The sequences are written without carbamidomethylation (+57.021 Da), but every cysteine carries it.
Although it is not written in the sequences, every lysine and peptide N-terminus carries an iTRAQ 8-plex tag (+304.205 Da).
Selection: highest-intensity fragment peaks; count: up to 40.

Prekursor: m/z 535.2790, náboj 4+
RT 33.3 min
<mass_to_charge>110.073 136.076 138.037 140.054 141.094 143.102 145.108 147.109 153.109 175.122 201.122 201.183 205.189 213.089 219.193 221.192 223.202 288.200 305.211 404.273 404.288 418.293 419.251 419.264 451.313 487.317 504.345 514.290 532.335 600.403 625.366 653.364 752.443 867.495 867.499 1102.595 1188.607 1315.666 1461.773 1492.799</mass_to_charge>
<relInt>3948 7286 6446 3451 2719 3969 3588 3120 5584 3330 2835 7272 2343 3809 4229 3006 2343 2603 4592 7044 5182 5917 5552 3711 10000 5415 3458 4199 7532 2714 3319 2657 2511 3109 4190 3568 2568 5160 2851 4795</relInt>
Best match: NLFFDGADSELSSK (confidence 90%)
Mods: only the fixed ones
Elemental formula: C81[13C]14H148N22[15N]2O31
Explained intensity: 19%
Precursor neutral mass: 2137.087 Da
Residues the ladder does not order: F3-S9, E10-S13
Assigned peaks: 305.211 (whole tag); 419.251 (b1); 451.313 (y1); 532.335 (b2); 867.499 (y5)

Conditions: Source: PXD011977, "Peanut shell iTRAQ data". The sample comes from Arachis hypogaea. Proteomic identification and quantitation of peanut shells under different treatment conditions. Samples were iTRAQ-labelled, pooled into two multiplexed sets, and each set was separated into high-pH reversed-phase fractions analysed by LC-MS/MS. Sample details: run type: fraction series; material: shell; extract: high-pH reversed-phase peptide fraction; itraq channels: mixed treatment conditions. The protease used was trypsin. Instrument of acquisition: TripleTOF 5600.